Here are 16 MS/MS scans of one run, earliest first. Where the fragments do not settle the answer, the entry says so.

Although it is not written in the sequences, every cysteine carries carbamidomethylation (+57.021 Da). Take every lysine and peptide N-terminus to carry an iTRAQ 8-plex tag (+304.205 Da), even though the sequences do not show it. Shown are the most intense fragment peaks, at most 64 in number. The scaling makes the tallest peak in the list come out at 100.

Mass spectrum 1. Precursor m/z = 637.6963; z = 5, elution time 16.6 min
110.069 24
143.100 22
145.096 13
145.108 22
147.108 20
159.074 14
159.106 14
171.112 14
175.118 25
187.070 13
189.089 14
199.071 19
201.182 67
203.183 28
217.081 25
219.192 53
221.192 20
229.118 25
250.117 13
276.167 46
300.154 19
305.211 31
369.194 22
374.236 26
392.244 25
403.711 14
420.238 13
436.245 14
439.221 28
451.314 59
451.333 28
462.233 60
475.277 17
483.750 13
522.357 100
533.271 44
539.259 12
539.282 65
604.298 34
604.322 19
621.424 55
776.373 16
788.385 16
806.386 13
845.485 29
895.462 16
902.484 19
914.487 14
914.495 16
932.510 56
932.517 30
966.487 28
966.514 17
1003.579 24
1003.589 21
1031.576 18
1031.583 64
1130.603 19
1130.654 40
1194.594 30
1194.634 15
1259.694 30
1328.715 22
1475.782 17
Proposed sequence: unidentified

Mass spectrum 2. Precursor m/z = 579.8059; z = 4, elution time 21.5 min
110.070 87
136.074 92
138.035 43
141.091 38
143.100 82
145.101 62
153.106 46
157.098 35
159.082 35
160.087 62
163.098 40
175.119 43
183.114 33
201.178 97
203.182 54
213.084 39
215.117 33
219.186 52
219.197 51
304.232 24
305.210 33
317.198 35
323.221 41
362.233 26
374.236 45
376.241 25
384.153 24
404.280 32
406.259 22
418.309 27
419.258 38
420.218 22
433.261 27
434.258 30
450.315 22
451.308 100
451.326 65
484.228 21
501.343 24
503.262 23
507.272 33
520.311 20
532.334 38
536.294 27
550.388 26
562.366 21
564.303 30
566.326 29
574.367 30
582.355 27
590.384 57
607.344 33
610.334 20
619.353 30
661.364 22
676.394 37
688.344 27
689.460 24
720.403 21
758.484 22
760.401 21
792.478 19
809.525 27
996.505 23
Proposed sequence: not identified

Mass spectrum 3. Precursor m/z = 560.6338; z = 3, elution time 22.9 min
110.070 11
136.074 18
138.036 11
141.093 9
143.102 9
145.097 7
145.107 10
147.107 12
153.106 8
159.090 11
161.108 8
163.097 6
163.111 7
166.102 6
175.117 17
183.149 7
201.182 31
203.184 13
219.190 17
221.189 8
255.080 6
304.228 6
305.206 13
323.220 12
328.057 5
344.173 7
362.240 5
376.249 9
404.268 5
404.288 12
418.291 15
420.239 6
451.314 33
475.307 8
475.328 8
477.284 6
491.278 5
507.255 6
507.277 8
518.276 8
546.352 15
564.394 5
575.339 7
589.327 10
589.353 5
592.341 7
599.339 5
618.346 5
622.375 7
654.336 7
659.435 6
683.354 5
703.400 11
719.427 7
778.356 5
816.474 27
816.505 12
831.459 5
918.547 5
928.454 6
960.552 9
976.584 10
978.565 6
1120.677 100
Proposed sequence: VAPSETAMSDVLR
Posterior probability: 35%
Fragment annotation:
175.117 → y1
404.288 → b1
589.327 → y5

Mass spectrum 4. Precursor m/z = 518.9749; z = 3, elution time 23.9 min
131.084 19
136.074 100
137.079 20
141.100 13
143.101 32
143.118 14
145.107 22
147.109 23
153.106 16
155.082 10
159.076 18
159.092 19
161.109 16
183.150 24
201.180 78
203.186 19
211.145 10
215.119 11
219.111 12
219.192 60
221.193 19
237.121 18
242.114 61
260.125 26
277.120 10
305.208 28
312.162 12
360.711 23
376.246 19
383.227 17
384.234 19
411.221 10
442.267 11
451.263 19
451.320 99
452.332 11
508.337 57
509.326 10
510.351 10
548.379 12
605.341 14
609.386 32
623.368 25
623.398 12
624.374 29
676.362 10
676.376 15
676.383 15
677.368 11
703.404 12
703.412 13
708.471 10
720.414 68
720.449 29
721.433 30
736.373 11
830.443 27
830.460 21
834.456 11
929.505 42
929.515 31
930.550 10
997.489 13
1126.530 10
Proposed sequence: unidentified

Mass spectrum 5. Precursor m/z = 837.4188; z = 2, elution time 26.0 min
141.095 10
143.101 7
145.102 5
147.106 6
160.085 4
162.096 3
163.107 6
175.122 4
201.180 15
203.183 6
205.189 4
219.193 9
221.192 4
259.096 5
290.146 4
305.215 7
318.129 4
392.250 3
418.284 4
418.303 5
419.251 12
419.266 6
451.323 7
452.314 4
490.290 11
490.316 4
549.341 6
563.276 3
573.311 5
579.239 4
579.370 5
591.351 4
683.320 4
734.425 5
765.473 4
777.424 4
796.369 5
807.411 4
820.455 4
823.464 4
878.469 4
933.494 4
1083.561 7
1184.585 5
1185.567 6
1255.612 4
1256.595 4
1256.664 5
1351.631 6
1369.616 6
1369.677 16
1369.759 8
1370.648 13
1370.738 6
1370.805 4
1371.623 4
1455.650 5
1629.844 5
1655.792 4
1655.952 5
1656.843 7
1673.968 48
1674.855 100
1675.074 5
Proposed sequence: NATWTLSNFCR
Posterior probability: 65%
Fragment annotation:
175.122 → y1
305.215 → whole tag
318.129 → y2-17
419.251 → b1
490.290 → b2
579.239 → y4-17
591.351 → b3
777.424 → b4
796.369 → y6
878.469 → b5
1255.612 → y10

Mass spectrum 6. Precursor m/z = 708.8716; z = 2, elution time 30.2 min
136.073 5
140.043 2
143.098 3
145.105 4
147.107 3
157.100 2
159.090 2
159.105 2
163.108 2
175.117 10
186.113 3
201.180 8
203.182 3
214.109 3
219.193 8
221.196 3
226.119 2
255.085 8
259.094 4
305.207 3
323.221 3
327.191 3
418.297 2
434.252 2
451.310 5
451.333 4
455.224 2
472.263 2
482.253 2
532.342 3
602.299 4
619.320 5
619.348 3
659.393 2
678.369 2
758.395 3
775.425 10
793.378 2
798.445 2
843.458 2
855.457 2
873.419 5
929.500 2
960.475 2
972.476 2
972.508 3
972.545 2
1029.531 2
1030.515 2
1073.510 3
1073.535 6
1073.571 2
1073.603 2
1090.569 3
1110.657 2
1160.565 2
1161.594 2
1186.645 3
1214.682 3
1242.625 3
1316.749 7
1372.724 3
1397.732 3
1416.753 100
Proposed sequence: none found

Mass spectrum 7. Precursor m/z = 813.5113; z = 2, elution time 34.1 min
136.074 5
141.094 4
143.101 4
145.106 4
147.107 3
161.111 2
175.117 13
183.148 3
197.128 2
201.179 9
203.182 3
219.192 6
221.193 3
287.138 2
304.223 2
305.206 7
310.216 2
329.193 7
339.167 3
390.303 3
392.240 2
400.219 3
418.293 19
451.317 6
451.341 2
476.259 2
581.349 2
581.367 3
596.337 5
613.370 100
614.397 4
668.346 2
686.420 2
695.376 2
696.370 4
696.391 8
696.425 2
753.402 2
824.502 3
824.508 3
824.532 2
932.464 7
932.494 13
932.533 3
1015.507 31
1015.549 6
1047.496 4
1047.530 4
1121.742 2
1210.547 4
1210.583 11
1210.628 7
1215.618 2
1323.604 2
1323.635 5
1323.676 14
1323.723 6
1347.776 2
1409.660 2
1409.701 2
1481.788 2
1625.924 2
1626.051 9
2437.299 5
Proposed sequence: none found

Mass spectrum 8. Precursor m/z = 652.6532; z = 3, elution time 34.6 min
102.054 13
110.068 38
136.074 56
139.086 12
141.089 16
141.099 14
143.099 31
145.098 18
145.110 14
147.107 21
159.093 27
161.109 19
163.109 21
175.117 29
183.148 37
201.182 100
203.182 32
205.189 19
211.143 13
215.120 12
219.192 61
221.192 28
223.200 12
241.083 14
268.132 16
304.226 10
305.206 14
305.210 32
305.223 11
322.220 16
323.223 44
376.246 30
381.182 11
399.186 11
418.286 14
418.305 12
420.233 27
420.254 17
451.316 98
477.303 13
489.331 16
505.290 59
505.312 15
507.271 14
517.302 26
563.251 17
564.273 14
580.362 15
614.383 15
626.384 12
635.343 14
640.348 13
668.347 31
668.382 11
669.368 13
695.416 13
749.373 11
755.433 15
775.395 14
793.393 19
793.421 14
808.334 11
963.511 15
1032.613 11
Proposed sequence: unidentified

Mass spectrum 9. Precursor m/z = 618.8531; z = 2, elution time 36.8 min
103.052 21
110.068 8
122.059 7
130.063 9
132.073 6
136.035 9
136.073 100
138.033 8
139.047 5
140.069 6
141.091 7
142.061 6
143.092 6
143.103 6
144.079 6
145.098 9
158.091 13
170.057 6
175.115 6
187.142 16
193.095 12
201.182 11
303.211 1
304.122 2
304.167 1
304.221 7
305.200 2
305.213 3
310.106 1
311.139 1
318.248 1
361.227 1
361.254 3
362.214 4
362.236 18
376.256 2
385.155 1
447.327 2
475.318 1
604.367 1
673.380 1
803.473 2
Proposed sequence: unknown

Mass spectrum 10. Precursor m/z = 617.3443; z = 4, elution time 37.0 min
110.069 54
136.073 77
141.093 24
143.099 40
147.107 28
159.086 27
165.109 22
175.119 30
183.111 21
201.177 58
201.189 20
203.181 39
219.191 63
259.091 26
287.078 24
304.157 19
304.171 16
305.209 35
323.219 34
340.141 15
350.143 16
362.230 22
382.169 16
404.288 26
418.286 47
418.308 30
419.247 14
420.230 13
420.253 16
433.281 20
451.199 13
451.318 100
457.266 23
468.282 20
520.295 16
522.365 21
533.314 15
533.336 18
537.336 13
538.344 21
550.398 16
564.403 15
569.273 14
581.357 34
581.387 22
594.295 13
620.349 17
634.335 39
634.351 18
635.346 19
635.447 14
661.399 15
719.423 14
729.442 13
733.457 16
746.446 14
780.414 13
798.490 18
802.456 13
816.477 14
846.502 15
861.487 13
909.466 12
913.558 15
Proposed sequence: unknown

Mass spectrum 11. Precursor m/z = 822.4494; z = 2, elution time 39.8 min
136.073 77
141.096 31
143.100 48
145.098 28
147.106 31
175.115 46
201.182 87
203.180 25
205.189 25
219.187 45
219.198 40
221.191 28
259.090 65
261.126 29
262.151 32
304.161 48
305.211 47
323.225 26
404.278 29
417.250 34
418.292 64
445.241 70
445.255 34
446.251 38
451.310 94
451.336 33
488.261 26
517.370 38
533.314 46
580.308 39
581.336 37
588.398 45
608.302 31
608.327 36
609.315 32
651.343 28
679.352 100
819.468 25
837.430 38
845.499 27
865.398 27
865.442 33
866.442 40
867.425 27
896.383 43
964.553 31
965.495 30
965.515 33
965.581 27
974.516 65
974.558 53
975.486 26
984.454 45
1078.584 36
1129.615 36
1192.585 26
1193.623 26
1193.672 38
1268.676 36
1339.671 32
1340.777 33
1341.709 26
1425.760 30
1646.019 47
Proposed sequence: IGSSGCVLDK
Posterior probability: 60%
Fragment annotation:
305.211 → whole tag
418.292 → b1
451.310 → y1
866.442 → b6
965.495 → b7
1078.584 → b8
1193.623 → b9

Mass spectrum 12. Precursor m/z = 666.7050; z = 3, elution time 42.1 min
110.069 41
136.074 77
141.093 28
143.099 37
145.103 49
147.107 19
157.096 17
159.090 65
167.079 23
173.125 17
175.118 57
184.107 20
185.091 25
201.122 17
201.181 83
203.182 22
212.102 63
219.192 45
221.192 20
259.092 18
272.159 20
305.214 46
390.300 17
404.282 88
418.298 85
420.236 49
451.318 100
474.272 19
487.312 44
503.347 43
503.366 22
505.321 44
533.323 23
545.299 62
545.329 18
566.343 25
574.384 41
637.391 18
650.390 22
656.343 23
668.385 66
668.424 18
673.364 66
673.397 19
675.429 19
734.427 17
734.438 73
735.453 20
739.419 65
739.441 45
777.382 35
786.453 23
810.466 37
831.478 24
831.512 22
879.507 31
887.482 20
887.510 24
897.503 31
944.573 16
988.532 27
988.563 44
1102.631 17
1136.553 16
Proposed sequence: not identified

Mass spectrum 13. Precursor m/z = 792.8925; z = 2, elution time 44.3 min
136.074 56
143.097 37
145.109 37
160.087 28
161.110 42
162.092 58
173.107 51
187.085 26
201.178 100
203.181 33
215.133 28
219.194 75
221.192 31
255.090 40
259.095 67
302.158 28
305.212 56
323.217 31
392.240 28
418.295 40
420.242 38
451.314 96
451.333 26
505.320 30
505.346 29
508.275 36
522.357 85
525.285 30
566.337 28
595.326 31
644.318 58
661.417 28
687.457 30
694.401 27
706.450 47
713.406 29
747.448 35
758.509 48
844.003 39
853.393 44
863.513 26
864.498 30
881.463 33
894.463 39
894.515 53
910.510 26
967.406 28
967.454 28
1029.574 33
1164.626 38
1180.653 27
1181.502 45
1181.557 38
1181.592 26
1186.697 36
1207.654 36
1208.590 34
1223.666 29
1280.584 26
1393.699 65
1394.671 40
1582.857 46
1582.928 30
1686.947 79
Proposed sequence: unknown

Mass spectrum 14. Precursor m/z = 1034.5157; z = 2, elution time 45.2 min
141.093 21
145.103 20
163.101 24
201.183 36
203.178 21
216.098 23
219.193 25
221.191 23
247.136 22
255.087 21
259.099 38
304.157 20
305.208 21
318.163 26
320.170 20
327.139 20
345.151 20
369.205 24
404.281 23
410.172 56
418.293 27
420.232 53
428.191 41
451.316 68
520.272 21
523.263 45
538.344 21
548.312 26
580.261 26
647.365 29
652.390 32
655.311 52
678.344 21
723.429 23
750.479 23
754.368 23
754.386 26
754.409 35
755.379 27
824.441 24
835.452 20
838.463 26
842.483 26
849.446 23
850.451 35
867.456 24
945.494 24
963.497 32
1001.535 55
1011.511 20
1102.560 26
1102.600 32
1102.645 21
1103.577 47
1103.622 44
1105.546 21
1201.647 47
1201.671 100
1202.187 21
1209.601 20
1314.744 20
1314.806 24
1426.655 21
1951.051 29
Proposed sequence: no reliable match

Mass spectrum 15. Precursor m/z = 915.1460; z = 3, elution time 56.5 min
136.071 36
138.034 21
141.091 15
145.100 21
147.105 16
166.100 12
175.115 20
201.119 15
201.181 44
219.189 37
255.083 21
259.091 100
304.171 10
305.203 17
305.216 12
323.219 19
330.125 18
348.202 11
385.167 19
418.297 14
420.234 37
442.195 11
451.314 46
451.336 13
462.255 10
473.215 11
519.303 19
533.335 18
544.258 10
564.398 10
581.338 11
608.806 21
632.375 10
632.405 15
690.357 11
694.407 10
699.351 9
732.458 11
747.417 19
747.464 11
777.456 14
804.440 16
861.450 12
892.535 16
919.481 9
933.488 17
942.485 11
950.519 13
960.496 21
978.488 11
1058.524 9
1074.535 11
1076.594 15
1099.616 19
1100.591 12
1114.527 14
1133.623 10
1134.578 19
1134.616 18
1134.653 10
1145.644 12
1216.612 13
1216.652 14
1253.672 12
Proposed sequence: no reliable match

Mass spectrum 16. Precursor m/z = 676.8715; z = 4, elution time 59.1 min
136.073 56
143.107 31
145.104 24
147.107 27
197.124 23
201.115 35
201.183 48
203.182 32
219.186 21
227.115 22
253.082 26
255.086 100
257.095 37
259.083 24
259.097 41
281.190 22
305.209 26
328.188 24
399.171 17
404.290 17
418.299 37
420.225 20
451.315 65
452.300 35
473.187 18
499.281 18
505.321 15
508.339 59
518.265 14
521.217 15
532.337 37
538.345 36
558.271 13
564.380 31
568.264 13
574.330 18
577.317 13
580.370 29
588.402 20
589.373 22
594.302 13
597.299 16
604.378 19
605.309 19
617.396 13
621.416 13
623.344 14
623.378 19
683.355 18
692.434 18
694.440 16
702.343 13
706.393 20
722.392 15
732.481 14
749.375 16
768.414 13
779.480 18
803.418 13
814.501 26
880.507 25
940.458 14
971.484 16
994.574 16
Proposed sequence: no reliable match

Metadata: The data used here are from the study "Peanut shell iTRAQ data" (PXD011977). The sample originates from Arachis hypogaea. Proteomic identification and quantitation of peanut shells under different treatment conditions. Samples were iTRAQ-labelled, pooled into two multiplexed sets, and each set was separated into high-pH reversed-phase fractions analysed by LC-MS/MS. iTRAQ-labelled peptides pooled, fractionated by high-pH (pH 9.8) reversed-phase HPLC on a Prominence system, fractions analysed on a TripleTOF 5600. The peptides result from digestion with trypsin. MS instrument: TripleTOF 5600.